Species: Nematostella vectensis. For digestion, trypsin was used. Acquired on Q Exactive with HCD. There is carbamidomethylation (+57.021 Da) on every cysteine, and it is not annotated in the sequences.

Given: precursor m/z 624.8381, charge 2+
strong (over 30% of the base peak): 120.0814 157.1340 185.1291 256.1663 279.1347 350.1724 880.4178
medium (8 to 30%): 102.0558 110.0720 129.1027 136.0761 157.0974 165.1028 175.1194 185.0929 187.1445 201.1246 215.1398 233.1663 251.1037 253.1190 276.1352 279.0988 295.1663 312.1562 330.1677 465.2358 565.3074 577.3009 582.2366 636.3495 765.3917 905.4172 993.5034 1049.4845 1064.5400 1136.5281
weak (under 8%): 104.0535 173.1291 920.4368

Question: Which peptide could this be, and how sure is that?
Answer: {"ALAIDEAAYGVR": "confident, 99%"}

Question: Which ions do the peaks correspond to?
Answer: 102.0558 imm. E | 136.0761 imm. Y | 157.1340 a(2)+ | 175.1194 y(1)+ | 185.1291 b(2)+ | 256.1663 b(3)+ | 565.3074 y(5)+ | 636.3495 y(6)+ | 765.3917 y(7)+ | 880.4178 y(8)+ | 993.5034 y(9)+ | 1064.5400 y(10)+

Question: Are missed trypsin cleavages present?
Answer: There are none.